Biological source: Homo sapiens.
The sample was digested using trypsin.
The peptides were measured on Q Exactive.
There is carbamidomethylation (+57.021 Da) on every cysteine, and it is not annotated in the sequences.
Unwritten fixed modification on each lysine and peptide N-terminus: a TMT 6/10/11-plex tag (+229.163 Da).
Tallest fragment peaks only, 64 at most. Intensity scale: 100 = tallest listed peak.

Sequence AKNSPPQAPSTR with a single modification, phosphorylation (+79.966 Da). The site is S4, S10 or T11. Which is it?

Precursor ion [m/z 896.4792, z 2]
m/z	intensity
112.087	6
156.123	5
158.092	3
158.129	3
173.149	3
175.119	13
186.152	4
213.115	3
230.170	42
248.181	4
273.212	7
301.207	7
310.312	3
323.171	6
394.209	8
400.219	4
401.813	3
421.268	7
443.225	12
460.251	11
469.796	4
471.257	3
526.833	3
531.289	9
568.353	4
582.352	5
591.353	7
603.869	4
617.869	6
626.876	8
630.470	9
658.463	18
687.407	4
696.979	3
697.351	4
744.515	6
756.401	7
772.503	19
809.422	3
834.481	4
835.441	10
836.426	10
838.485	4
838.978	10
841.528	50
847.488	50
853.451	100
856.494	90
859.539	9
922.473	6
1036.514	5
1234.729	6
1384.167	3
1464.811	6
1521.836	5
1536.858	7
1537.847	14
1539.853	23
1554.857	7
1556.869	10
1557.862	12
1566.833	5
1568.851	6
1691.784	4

Compatible with y4+ at 460.251, y5+ at 531.289 and y8+ at 853.451: S4. Not compatible: S10. The modification must be on S4, not on T11, to fit y4+ at 460.251, y5+ at 531.289 and y8+ at 853.451. The location is S4: AKNS(ph)PPQAPSTR.

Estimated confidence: confident, 99%
Fragment annotation:
  112.087 immonium R-NH3
  158.092 y1-NH3+
  175.119 y1+
  230.170 cleaved tag
  273.212 a1+
  301.207 b1+
  323.171 int(PPQ)
  394.209 int(PPQA)
  443.225 y4-NH3+
  460.251 y4+
  531.289 y5+
  582.352 b7-H3PO4++
  617.869 b8-H3PO4++
  630.470 a2+
  658.463 b2+
  744.515 a3+
  756.401 y7+
  772.503 b3+
  809.422 b11++
  835.441 y8-H2O+
  836.426 y8-NH3+
  841.528 b4-H3PO4+
  847.488 p-H3PO4++
  853.451 y8+
  922.473 b4-NH3+
  1036.514 y10-H3PO4+
  1234.729 b8-H3PO4+